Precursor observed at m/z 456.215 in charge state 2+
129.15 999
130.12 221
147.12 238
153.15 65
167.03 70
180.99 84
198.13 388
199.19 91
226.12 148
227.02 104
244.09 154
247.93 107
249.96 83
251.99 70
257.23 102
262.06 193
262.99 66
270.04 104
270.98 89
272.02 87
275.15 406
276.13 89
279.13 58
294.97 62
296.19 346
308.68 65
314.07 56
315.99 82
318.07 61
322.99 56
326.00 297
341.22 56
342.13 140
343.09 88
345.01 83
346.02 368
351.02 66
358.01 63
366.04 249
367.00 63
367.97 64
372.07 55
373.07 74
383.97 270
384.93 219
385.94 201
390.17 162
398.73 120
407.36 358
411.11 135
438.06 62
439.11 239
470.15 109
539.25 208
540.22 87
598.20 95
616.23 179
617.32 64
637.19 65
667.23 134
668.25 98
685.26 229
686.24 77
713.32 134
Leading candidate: KDPKES[+79.9663]K
How sure: probable
Next best: KS[+79.9663]PEDKK, outside chance
Molecular formula: C35H63N10O16P
Calculated mass: 910.4161 Da
Explained intensity: 26%
Cleavages seen: 4 of 6
Order not fixed by the main ion series: K1-D2, K4-E5
Labelled peaks (first sequence):
129.15	y1-H2O+
147.12	y1+
226.12	b2-H2O+
244.09	b2+
314.07	y2+
341.22	b3+
407.36	parent-H3PO4++
598.20	b5+
667.23	b6-H3PO4+
685.26	y6-H3PO4+
686.24	y6-H3PO4+ iso1

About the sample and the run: The biological material was derived from Mus musculus. Recorded for this sample: material: endothelial cells; extract: phosphopeptide enrichment, TiO2. Acquired on Orbitrap Fusion Lumos. Fragment m/z values are accurate only to about 0.5.